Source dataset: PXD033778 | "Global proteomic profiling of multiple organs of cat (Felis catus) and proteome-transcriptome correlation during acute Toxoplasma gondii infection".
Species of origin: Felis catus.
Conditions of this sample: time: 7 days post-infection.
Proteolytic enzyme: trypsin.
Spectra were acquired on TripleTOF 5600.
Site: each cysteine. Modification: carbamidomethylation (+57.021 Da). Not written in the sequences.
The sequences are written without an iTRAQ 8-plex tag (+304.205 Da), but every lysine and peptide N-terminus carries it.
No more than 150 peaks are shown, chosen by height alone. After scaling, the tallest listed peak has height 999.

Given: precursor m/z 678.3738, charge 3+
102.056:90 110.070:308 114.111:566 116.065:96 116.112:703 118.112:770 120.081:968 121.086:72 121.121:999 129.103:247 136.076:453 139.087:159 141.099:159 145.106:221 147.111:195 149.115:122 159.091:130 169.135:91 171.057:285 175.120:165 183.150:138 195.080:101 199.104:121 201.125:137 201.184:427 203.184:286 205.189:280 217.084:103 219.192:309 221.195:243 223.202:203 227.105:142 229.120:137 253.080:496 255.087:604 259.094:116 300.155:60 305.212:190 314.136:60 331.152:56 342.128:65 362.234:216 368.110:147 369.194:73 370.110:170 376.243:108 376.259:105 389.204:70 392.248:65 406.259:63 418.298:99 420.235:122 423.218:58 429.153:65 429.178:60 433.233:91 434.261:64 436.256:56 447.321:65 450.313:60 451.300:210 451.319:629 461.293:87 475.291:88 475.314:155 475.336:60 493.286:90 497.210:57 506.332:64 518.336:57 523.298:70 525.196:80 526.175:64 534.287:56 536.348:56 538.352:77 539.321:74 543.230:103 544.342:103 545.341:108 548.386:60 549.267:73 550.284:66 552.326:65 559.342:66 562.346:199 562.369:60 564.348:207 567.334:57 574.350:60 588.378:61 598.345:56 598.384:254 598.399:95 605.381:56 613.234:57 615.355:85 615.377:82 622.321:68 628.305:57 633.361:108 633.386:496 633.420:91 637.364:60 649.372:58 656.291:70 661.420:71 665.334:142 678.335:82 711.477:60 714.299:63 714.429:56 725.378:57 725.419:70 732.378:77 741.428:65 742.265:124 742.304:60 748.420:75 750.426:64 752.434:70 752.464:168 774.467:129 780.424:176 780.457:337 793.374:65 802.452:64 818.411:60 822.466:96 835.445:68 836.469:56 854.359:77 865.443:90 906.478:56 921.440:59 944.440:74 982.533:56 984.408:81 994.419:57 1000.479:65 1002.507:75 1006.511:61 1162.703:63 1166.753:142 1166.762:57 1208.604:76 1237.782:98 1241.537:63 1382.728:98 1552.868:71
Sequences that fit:
- GISAFPESDNLFK [confident, 99%]
Molecular formula: C79[13C]14H145N21[15N]2O27; Theoretical neutral mass: 2032.1091 Da; Matched intensity: 29%; Bond coverage: 9 of 12; Stretches of unproven order: P6-D9
Interpreted peaks: 121.121 reporter, 118.112 reporter, 116.112 reporter, 451.319 y1, 114.111 reporter, 633.386 b4, 780.457 b5, 598.384 y2, 362.234 b1, 562.346 b3, 305.212 intact tag, 752.464 a5, 475.314 b2, 544.342 b3-H2O, 1382.728 y9-H2O, 102.056 immonium E, 615.377 b4-H2O, 1208.604 b9, 447.321 a2, 711.477 y3